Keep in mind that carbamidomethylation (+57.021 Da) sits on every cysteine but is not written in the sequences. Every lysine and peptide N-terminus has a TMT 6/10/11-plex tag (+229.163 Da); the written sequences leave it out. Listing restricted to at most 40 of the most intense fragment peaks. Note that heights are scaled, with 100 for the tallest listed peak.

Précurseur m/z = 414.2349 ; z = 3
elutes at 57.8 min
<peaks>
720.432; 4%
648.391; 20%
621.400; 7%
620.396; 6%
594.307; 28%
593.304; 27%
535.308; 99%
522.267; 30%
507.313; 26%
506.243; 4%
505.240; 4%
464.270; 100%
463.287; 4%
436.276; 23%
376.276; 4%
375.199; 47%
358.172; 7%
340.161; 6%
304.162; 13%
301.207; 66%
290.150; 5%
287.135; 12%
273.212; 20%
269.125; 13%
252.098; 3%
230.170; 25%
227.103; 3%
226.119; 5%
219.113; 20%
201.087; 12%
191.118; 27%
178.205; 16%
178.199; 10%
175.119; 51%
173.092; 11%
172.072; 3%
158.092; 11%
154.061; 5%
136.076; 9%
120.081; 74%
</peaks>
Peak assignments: 175.119 -> y1 +R | 304.162 -> y2 +E | 375.199 -> y3 +A | 522.267 -> y4 +F | 593.304 -> y5 +A | 301.207 -> b1 +A | 464.270 -> b2 +Y | 535.308 -> b3 +A | 648.391 -> b4 +L | 158.092 -> y1-NH3 | 287.135 -> y2-NH3 | 358.172 -> y3-NH3 | 505.240 -> y4-NH3 | 273.212 -> a1 | 436.276 -> a2 | 507.313 -> a3 | 620.396 -> a4 | 173.092 -> int(AE-CO) | 191.118 -> int(AF-CO) | 201.087 -> int(AE) | 219.113 -> int(AF) | 290.150 -> int(AFA) | 120.081 -> imm(F) | 136.076 -> imm(Y) | 230.170 -> tag ion
Rank 1: AYALAFAER [very strong]
Formula: C55[13C]4H90N13[15N]O15; Matched intensity: 87%; Bonds covered: 8 of 8; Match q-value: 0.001; Protein: Peroxisomal multifunctional enzyme type 2 (Hsd17b4, P51660); Position in protein: 24-32; Protein's organism: Mus musculus; Neutral mass: 1239.683 Da

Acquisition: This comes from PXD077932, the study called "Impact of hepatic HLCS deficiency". Taxonomy: Mus musculus. Conditions of this sample: run type: fraction series; material: liver; genotype: Hlcs floxed; time: 24 h fasted; tmt mix: eGFP-injected control and iCre-injected Hlcs liver knockout; fraction: 6. Digested with trypsin. Tandem mass spectra were obtained on Orbitrap Fusion Lumos by means of HCD fragmentation.